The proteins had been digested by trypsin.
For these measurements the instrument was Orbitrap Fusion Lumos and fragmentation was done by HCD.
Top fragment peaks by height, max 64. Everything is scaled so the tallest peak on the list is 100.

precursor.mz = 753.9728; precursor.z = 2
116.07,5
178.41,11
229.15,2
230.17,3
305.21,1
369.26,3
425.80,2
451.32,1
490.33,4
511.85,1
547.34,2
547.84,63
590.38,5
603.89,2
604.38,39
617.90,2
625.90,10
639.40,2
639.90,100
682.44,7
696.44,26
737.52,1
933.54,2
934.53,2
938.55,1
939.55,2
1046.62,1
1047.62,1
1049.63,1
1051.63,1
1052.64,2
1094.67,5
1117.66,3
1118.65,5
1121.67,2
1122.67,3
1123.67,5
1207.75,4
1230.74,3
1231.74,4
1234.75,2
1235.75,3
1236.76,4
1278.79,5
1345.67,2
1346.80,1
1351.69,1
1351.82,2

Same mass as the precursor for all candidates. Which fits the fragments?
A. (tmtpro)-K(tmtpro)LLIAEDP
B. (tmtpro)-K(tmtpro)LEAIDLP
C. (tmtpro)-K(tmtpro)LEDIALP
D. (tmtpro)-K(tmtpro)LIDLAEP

(C)
Matched ions (b and y): 3 for A, 6 for B, 10 for C and 3 for D.

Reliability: near certain, 98%
Annotation: 639.90: b(6)++, 547.84: b(4)++, 604.38: b(5)++, 696.44: b(7)++, 1278.79: b(6), 1094.67: b(4), 116.07: y(1), 1207.75: b(5), 229.15: y(2), 305.21: whole tag, 737.52: b(1)